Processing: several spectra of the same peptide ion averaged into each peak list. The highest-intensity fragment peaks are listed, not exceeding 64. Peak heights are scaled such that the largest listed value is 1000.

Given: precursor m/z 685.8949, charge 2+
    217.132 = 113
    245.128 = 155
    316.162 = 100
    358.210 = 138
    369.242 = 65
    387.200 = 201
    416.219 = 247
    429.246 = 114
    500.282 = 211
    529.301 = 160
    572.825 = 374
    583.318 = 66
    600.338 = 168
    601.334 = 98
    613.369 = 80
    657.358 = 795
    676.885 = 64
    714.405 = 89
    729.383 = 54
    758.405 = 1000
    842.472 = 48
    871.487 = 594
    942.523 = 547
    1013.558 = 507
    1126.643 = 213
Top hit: IMIAALTGALPSGR (confident)
Modifications: none | Share of listed intensity explained: 92% | Backbone bonds with an ion: 9 of 13
Identified fragments:
    217.132 = 113 "a2"
    245.128 = 155 "b2"
    316.162 = 100 "internal-MIA"
    358.210 = 138 "b3"
    369.242 = 65 "internal-IAAL"
    387.200 = 201 "internal-MIAA"
    416.219 = 247 "y4"
    429.246 = 114 "b4"
    500.282 = 211 "b5"
    529.301 = 160 "y5"
    572.825 = 374 "unknown"
    583.318 = 66 "unknown"
    600.338 = 168 "y6"
    601.334 = 98 "y6 iso1"
    613.369 = 80 "b6"
    657.358 = 795 "y7"
    676.885 = 64 "p-H2O^2"
    714.405 = 89 "b7"
    729.383 = 54 "unknown"
    758.405 = 1000 "y8"
    842.472 = 48 "b9"
    871.487 = 594 "y9"
    942.523 = 547 "y10"
    1013.558 = 507 "y11"
    1126.643 = 213 "y12"

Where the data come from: Source species: Zea mays. Fragmentation was done with CID.